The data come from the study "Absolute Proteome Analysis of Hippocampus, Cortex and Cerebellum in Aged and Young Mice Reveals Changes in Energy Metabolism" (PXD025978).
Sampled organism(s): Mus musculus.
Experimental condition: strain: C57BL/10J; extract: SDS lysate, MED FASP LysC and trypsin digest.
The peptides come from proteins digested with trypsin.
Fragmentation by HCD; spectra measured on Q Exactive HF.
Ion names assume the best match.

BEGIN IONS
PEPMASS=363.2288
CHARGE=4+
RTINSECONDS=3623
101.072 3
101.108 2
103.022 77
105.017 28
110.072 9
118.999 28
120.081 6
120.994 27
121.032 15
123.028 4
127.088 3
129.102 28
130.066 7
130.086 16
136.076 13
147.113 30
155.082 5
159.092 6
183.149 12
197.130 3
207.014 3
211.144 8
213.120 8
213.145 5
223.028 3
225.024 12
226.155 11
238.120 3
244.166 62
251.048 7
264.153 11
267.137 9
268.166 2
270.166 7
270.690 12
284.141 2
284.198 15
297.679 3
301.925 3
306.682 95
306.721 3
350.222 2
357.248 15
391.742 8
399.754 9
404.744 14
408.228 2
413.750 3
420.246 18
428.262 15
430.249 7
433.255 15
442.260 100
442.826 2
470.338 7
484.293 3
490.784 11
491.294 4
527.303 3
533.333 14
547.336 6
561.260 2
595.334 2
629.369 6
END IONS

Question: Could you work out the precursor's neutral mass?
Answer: First m/z − 1.00728, then × 4: 1448.886 Da.

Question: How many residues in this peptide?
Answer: Peptide length = 13 residues.

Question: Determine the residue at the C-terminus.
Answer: Lysine, i.e. K.

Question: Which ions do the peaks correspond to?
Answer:
b8^2 442.260
b5^2 306.682
y2 244.166
y1 147.113
y1-H2O 129.102
y1-NH3 130.086
y5^2 284.198
y3 357.248
b8-H2O^2 433.255
b7-H2O^2 404.744
int(PI-CO) 183.149
b9^2 490.784
y2-H2O 226.155
int(PI) 211.144
y4 470.338
b10^2 547.336
int(GP) 155.082
b7^2 413.750
int(GP-CO) 127.088
b5-H2O^2 297.679
int(GPI) 268.166
imm K 101.108
b5-NH3 595.334

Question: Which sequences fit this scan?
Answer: {"RRLADLTGPIIPK": "firm"}

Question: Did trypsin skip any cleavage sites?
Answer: missed=2; after R1 and R2.

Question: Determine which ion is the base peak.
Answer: The m/z 442.260 peak is b8^2, meaning the first 8 residues (RRLADLTG), charge 2+.

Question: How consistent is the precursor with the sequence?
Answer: Calculation gives m/z 363.2280, hence an error of +2.3 ppm.